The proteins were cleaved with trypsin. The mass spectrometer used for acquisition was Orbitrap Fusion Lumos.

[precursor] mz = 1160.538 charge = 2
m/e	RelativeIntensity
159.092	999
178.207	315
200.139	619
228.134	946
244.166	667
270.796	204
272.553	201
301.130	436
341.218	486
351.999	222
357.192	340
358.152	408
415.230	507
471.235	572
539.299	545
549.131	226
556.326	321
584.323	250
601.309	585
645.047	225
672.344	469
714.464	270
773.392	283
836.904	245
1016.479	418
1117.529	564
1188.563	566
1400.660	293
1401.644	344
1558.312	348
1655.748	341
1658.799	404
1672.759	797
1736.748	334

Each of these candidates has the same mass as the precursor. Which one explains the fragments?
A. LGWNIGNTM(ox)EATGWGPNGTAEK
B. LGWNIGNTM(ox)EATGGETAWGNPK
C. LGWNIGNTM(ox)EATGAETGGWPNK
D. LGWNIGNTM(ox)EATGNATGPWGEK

Best fit: B
Series b and y, matched ions: 8 for A, 12 for B, 8 for C and 7 for D.

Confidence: 99%
Assigned peaks: imm W at 159.09, int. NI-CO at 200.14, int. NI at 228.13, y2 at 244.17, int. WN at 301.13, b3 at 357.19, int. GWN at 358.15, y4 at 415.23, b4 at 471.24, a5 at 556.33, b5 at 584.32, y5 at 601.31, y6 at 672.34, y7 at 773.39, y10 at 1016.48, y11 at 1117.53, y12 at 1188.56, y17-CH4SO at 1672.76, y17 at 1736.75